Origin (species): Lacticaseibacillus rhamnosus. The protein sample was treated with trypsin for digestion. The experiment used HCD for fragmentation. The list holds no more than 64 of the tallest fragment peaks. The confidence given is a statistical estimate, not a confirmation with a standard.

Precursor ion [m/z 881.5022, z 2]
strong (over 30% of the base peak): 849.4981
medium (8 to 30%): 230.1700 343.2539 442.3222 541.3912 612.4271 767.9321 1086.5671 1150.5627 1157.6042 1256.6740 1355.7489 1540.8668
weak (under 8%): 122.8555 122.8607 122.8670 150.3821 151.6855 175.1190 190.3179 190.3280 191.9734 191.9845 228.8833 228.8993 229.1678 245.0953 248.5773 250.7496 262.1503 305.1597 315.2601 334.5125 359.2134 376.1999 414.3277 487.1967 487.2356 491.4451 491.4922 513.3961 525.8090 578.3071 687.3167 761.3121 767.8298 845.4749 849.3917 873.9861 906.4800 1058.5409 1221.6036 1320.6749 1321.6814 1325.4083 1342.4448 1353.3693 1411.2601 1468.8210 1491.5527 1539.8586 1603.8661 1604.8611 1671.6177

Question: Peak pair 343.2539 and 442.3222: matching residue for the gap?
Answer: With a residue mass of 99.0684, valine (V) matches the gap of 99.0683.

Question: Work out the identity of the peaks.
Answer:
175.1190  y1
578.3071  y5
906.4800  y9
1150.5627  y11
1221.6036  y12
1320.6749  y13
343.2539  b1
442.3222  b2
541.3912  b3
612.4271  b4
305.1597  y2-NH3
376.1999  y3-NH3
1086.5671  y11-CH4SO
1157.6042  y12-CH4SO
1256.6740  y13-CH4SO
1355.7489  y14-CH4SO
315.2601  a1
414.3277  a2
513.3961  a3
849.4981  precursor-CH4SO²⁺
230.1700  cleaved tag
1321.6814  y13 13C

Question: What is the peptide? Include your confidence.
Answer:
1. [TMT6plex]-LVVAPM[Oxidation]AGVTNAAFR	near certain

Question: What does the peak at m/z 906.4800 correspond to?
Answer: m/z 906.4800 is identified as y9, representing the last 9 residues (AGVTNAAFR), charge 1+.

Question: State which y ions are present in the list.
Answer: y1, y5, y9, y11, y12 and y13.

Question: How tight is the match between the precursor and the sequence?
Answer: Using the theoretical m/z of 881.4978, one obtains an error of +5.0 ppm.